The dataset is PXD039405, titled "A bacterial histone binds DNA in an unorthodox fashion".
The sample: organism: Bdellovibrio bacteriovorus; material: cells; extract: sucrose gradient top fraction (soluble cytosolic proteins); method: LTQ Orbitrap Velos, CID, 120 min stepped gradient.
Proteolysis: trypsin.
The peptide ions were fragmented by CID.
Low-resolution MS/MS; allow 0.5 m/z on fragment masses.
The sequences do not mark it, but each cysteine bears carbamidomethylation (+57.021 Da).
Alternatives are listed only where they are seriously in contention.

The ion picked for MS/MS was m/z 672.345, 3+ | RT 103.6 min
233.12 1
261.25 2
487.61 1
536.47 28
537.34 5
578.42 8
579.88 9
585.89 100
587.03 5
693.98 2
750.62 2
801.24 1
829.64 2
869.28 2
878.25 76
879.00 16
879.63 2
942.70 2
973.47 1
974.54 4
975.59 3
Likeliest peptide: MEPGTIDVIRYDEVHLK [99%]
Modifications: none; Chemical formula: C89H143N23O28S; Theoretical neutral mass: 2014.0194 Da; Share of listed intensity explained: 65%; Backbone bonds with an ion: 2 of 16; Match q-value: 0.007; From protein: Endonuclease/exonuclease/phosphatase domain-containing protein (B9G79_07425, A0A1Z3N7I2); Location: 322-338; Measured neutral mass: 2014.013 Da
Marked peaks: y15³⁺ 585.89, y14²⁺ 829.64, y15²⁺ 878.25